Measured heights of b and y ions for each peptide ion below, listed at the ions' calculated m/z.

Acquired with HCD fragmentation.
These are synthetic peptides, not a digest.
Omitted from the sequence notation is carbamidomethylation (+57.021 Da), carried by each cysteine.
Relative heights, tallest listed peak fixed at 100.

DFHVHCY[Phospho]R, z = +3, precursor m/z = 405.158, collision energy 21
ion at 476.186, 100 y6^2
ion at 407.657, 33 y5^2
ion at 578.179, 17 y3
ion at 358.123, 10 y4^2
ion at 318.648, 9 b5^2
ion at 400.162, 8 b3
ion at 549.721, 8 y7^2
ion at 715.238, 8 y4
ion at 289.593, 6 y3^2
ion at 263.103, 4 b2
ion at 418.149, 4 y2
ion at 398.663, 2 b6^2
ion at 499.230, 2 b4
ion at 636.289, 1 b5
ion at 814.307, 1 y5

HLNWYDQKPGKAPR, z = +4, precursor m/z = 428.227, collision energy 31
ion at 625.378, 100 y6
ion at 498.783, 42 y9^2
ion at 251.150, 24 b2
ion at 551.273, 24 b4
ion at 365.193, 17 b3
ion at 580.315, 13 y10^2
ion at 377.240, 12 y7^2
ion at 313.193, 11 y6^2
ion at 441.269, 11 y8^2
ion at 272.172, 10 y2
ion at 343.209, 9 y3
ion at 528.325, 8 y5
ion at 753.473, 7 y7
ion at 175.119, 5 y1
ion at 276.140, 2 b4^2
ion at 332.858, 2 y9^3
ion at 471.304, 2 y4
ion at 172.108, 1 y3^2
ion at 387.212, 1 y10^3
ion at 829.363, 1 b6

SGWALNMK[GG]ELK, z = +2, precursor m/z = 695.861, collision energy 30
ion at 1060.582, 100 y8
ion at 876.461, 96 y6
ion at 989.545, 94 y7
ion at 331.140, 77 b3
ion at 402.177, 50 b4
ion at 762.418, 34 y5
ion at 631.377, 25 y4
ion at 147.113, 21 y1
ion at 260.197, 15 y2
ion at 623.834, 14 y9^2
ion at 515.261, 11 b5
ion at 389.239, 9 y3
ion at 629.304, 6 b6
ion at 495.276, 5 y7^2
ion at 1131.525, 4 b9
ion at 1246.661, 4 y9
ion at 145.061, 3 b2
ion at 652.345, 3 y10^2
ion at 760.345, 3 b7

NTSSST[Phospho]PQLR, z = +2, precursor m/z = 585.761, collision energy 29
ion at 513.314, 100 y4
ion at 955.424, 67 y8
ion at 216.098, 59 b2
ion at 868.392, 47 y7
ion at 781.360, 19 y6
ion at 175.119, 14 y1
ion at 288.203, 5 y2
ion at 303.130, 5 b3
ion at 694.328, 5 y5

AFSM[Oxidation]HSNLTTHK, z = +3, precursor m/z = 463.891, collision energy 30
ion at 586.280, 100 y10^2
ion at 469.246, 60 y8^2
ion at 659.814, 31 y11^2
ion at 800.426, 30 y7
ion at 486.267, 24 y4
ion at 937.485, 24 y8
ion at 219.113, 22 b2
ion at 147.113, 21 y1
ion at 284.172, 20 y2
ion at 542.764, 16 y9^2
ion at 713.394, 14 y6
ion at 385.219, 13 y3
ion at 599.351, 11 y5

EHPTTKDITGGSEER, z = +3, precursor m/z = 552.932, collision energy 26
ion at 695.844, 100 y13^2
ion at 267.109, 34 b2
ion at 634.279, 15 y6
ion at 735.327, 14 y7
ion at 963.438, 5 y9
ion at 304.162, 3 y2
ion at 577.258, 3 y5
ion at 596.794, 3 y11^2
ion at 647.318, 3 y12^2
ion at 848.411, 3 y8
ion at 368.167, 2 y7^2
ion at 405.193, 2 b7^2
ion at 461.735, 2 b8^2
ion at 512.259, 2 b9^2
ion at 175.119, 1 y1
ion at 520.236, 1 y4
ion at 546.270, 1 y10^2
ion at 677.318, 1 b13^2
ion at 809.379, 1 b7

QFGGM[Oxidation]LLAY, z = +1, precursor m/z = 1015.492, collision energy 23
ion at 834.418, 100 b8
ion at 763.381, 96 b7
ion at 650.297, 44 b6
ion at 537.213, 18 b5
ion at 740.365, 11 y7
ion at 479.286, 4 y4
ion at 626.322, 3 y5
ion at 683.343, 3 y6
ion at 887.433, 3 y8
ion at 390.177, 1 b4

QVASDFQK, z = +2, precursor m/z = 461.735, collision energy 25
ion at 695.336, 100 y6
ion at 624.299, 56 y5
ion at 537.267, 29 y4
ion at 348.172, 21 y6^2
ion at 422.240, 21 y3
ion at 147.113, 14 y1
ion at 228.134, 11 b2
ion at 275.171, 5 y2
ion at 794.404, 5 y7
ion at 312.653, 3 y5^2
ion at 299.171, 2 b3
ion at 776.357, 2 b7
ion at 397.706, 1 y7^2
ion at 648.299, 1 b6

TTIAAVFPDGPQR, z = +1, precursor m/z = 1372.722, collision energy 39
ion at 457.252, 100 y4
ion at 175.119, 14 y1
ion at 387.224, 5 b4
ion at 400.230, 4 y3
ion at 458.261, 4 b5
ion at 669.331, 4 y6
ion at 316.187, 3 b3
ion at 203.103, 2 b2
ion at 816.400, 2 y7

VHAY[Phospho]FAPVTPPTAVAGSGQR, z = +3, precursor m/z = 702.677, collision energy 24
ion at 520.778, 100 y11^2
ion at 1066.476, 15 b9
ion at 769.307, 12 b6
ion at 943.496, 9 y10
ion at 1040.548, 9 y11
ion at 965.428, 8 b8
ion at 571.302, 6 y12^2
ion at 504.252, 5 y5
ion at 533.742, 5 b9^2
ion at 575.290, 4 y6
ion at 674.358, 3 y7
ion at 433.683, 2 b7^2
ion at 472.251, 2 y10^2
ion at 745.395, 2 y8
ion at 483.218, 1 b8^2
ion at 669.362, 1 y14^2
ion at 698.270, 1 b5
ion at 846.443, 1 y9
ion at 1141.596, 1 y12

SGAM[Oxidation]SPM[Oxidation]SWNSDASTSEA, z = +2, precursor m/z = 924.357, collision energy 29
ion at 363.133, 100 b4
ion at 450.165, 83 b5
ion at 694.253, 71 b7
ion at 967.365, 61 b9
ion at 216.098, 41 b3
ion at 1081.408, 39 b10
ion at 781.286, 34 b8
ion at 1354.504, 22 b13
ion at 494.209, 19 y5
ion at 306.130, 15 y3

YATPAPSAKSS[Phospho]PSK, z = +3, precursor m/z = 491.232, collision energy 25
ion at 568.771, 100 y11^2
ion at 619.295, 82 y12^2
ion at 484.726, 52 y9^2
ion at 235.108, 50 b2
ion at 968.445, 23 y9
ion at 336.155, 18 b3
ion at 654.813, 16 y13^2
ion at 520.245, 14 y10^2
ion at 331.198, 11 y3
ion at 147.113, 3 y1
ion at 585.228, 3 y5
ion at 1039.482, 3 y10
ion at 713.323, 2 y6
ion at 784.360, 2 y7
ion at 871.392, 2 y8
ion at 504.245, 1 b5
ion at 1136.535, 1 y11

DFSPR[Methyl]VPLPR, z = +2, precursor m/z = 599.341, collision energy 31
ion at 541.827, 100 y9^2
ion at 926.509, 13 b8
ion at 482.309, 12 y4
ion at 581.377, 7 y5
ion at 263.103, 6 b2
ion at 175.119, 5 y1
ion at 424.777, 5 y7^2
ion at 272.172, 4 y2
ion at 468.293, 3 y8^2
ion at 1023.562, 3 b9
ion at 350.135, 2 b3
ion at 617.304, 2 b5
ion at 716.373, 2 b6

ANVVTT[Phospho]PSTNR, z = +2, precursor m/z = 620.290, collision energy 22
ion at 856.356, 100 y7
ion at 955.424, 74 y8
ion at 285.156, 63 b3
ion at 574.294, 45 y5
ion at 186.087, 40 b2
ion at 384.224, 35 b4
ion at 527.750, 29 y9^2
ion at 755.308, 16 y6
ion at 1054.493, 14 y9
ion at 478.216, 9 y8^2
ion at 485.272, 9 b5
ion at 584.772, 6 y10^2
ion at 428.682, 5 y7^2
ion at 390.210, 4 y3